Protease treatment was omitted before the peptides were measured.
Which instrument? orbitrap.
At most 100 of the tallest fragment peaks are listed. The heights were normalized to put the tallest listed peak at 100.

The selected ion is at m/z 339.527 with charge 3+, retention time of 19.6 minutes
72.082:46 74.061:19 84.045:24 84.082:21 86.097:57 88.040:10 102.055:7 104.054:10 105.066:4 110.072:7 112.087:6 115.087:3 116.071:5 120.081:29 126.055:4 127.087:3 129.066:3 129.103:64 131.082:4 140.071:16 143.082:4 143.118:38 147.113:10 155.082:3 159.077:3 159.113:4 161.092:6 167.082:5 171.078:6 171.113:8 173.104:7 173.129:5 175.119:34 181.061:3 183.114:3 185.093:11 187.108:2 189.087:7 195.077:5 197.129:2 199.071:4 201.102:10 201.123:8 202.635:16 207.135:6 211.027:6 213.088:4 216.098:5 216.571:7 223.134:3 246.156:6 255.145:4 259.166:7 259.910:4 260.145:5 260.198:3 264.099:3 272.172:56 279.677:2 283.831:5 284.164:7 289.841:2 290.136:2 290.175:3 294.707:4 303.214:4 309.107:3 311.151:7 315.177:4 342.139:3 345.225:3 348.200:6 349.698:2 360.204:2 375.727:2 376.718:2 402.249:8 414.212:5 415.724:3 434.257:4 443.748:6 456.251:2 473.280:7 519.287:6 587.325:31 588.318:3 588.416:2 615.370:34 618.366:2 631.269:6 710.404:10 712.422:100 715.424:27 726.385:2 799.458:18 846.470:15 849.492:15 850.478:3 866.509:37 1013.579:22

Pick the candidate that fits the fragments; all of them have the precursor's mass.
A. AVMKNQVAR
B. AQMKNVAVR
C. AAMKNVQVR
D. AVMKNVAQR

AVMKNQVAR, labeled A.

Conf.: secure, 99%
Marked peaks: V immonium 72.082, Q-NH3 immonium 84.045, K-NH3 immonium 84.082, M immonium 104.054, R-NH3 immonium 112.087, a2+ 143.118, b2+ 171.113, y1+ 175.119, y2+ 246.156, y3+ 345.225, y6-NH3++ 349.698, y4-NH3+ 456.251, y4+ 473.280, y5+ 587.325, y6+ 715.424, y7+ 846.470